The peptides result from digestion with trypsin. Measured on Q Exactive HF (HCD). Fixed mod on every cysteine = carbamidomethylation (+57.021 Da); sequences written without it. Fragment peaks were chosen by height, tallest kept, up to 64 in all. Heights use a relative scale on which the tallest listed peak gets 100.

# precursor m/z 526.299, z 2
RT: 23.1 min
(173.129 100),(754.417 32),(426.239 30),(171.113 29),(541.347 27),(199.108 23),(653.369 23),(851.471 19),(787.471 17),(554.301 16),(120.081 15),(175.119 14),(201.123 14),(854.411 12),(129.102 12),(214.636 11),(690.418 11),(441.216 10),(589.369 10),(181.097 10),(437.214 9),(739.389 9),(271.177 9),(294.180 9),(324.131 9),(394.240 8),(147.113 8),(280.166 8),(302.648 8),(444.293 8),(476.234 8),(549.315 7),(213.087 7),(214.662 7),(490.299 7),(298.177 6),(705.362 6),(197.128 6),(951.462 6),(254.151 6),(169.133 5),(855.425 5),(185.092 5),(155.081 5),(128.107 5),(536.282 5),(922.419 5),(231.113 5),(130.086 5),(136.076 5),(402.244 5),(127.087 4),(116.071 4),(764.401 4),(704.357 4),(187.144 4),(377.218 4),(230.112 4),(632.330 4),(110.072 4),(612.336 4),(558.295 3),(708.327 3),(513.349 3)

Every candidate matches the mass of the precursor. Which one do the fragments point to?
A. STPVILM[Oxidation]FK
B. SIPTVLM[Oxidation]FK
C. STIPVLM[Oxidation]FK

It is B, SIPTVLM[Oxidation]FK. b and y ions with a match: 4 for A, 10 for B and 5 for C.

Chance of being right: 0.99
Labelled peaks: 147.11 is y1 +K | 294.18 is y2 +F | 441.22 is y3 +M[Oxidation] | 554.30 is y4 +L | 653.37 is y5 +V | 754.42 is y6 +T | 851.47 is y7 +P | 426.24 is y7^2 | 201.12 is b2 +SI | 298.18 is b3 +P | 129.10 is y1-H2O | 130.09 is y1-NH3 | 377.22 is y3-CH4SO | 490.30 is y4-CH4SO | 589.37 is y5-CH4SO | 690.42 is y6-CH4SO | 787.47 is y7-CH4SO | 394.24 is y7-CH4SO^2 | 280.17 is b3-H2O | 173.13 is a2 | 171.11 is internal PT-CO | 181.10 is internal PT-H2O | 199.11 is internal PT | 558.30 is internal PTVLM[Oxidation] | 705.36 is internal PTVLM[Oxidation]F | 120.08 is Imm-F